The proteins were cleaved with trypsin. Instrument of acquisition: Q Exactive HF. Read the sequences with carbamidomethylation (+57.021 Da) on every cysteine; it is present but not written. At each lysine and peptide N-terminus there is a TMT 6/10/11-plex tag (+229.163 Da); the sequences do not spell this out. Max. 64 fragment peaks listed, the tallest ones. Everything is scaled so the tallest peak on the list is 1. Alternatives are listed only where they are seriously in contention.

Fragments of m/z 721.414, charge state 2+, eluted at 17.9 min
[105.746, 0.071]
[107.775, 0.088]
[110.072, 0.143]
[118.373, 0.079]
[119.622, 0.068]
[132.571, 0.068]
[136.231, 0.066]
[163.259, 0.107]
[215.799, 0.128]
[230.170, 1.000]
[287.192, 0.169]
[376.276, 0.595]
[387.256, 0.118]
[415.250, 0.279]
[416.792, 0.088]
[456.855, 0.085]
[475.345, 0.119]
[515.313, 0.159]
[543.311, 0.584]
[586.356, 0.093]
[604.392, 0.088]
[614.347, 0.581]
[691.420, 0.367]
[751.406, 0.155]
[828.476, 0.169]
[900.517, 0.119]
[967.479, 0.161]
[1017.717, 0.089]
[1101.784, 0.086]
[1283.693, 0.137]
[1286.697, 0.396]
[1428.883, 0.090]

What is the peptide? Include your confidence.
#1 GQQAHSEVK [0.99]

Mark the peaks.
y1+ = 376.28, y2+ = 475.35, y3+ = 604.39, y4+ = 691.42, y5+ = 828.48, b1+ = 287.19, b2+ = 415.25, b3+ = 543.31, b4+ = 614.35, b5+ = 751.41, b7+ = 967.48, a2+ = 387.26, a3+ = 515.31, a4+ = 586.36, immonium H = 110.07, whole tag = 230.17